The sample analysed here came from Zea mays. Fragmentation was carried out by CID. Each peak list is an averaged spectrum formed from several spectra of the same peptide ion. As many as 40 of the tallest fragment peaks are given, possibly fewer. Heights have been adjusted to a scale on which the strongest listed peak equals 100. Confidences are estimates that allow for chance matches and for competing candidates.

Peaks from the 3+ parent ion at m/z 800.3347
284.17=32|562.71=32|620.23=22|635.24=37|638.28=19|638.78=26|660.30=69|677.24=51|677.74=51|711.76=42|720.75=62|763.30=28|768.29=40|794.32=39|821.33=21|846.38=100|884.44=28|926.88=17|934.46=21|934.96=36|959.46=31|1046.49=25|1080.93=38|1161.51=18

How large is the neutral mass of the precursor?
That works out to 2397.982 Da: (m/z − 1.00728) × 3.

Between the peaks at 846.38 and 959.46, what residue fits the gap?
Delta = 113.08; match: leucine or isoleucine (L/I) (residue mass 113.08).

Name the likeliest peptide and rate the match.
THDGHSWGMDNDSLWNFDHK (firm, 99%)

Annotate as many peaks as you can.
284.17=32 [y2]|562.71=32 [b10(2+)]|620.23=22 [unassigned]|635.24=37 [b6]|638.28=19 [y10(2+)]|638.78=26 [y10(2+) M+1]|660.30=69 [y5]|677.24=51 [b12(2+)]|677.74=51 [b12(2+) M+1]|711.76=42 [b13-H2O(2+)]|720.75=62 [b13(2+)]|763.30=28 [unassigned]|768.29=40 [b14-H2O(2+)]|794.32=39 [precursor-H2O(3+)]|821.33=21 [b7]|846.38=100 [y6]|884.44=28 [unassigned]|926.88=17 [unassigned]|934.46=21 [unassigned]|934.96=36 [unassigned]|959.46=31 [y7]|1046.49=25 [y8]|1080.93=38 [y18(2+)]|1161.51=18 [y9]

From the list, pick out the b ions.
b6, b7, b10, b12 and b13.

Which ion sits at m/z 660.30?
m/z 660.30: y5, the last 5 residues (NFDHK), charge 1+.

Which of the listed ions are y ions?
y2, y5, y6, y7, y8, y9, y10 and y18.

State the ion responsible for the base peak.
The identity of the m/z 846.38 peak is y6: the last 6 residues (WNFDHK), charge 1+.